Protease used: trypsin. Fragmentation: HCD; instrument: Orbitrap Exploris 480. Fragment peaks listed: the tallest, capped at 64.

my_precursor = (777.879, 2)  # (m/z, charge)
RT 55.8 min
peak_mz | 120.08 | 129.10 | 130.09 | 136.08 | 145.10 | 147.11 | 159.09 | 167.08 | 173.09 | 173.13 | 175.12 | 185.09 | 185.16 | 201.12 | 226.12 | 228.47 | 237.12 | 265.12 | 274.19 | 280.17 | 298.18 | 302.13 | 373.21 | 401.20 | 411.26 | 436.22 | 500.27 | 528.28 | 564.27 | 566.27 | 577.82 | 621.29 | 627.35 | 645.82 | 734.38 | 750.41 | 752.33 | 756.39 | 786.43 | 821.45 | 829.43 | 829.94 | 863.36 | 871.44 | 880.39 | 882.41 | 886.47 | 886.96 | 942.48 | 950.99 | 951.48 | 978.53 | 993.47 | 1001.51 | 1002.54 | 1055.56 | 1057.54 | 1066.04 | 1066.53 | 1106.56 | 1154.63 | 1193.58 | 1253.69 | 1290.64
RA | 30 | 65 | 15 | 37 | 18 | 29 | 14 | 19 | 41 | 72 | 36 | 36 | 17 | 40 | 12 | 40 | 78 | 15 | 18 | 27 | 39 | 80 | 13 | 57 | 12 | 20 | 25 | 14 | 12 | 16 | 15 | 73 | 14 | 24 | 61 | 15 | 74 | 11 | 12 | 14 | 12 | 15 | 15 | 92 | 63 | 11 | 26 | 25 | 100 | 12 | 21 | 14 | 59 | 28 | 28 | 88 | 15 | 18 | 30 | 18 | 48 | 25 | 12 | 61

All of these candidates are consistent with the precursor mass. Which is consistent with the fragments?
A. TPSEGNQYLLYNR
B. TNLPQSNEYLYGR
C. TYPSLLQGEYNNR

Best fit: C
Series b and y, matched ions: 1 for A, 1 for B and 10 for C.

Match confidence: almost certain
Assigned peaks: {"imm Y": 136.08, "y1": 175.12, "a2": 237.12, "b2": 265.12, "internal PSL-H2O": 280.17, "internal PSL": 298.18, "internal PSLL": 411.26, "y4": 566.27, "y11++": 645.82, "y6": 752.33, "y7-NH3": 863.36, "y7": 880.39, "y8": 993.47, "y9": 1106.56, "y10": 1193.58, "y11": 1290.64}